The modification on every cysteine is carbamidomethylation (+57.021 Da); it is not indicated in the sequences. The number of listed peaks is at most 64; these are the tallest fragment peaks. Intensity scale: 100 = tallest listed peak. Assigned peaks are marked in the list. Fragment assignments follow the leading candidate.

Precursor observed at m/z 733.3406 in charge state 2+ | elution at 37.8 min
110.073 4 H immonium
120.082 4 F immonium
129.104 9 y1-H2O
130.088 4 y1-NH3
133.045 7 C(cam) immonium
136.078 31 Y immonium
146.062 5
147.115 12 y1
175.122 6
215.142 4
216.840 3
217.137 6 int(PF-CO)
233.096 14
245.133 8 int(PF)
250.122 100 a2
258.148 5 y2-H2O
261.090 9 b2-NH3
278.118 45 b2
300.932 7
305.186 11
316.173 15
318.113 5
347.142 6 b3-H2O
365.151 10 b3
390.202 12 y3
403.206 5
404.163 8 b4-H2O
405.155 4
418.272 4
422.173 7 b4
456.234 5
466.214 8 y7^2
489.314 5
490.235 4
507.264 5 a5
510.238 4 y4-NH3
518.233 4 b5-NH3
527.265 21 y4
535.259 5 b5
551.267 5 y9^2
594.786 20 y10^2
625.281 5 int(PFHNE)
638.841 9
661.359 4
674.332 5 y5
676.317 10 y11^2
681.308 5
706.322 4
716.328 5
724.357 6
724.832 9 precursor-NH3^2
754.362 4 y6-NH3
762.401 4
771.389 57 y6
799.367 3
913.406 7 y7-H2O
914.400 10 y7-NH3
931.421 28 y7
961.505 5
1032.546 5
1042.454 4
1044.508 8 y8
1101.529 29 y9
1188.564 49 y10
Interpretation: NYSGLCPFHNEK
Estimated probability: 0.99
Mods: only the fixed ones
Chemical formula: C64H92N18O20S
Theoretical neutral mass: 1464.6456 Da
Cleavages seen: 10 of 11
Source protein: DNA primase (dnaG, A0A2X0PY11)
Taxon: Brochothrix thermosphacta
Precursor neutral mass: 1464.667 Da
Order taken from the database: N10-E11

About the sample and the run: Experimental condition: material: bacterial cells; medium: meat simulation medium; time: exponential growth phase. Digestion was done with trypsin. Spectra from Q Exactive HF-X, fragmentation method HCD.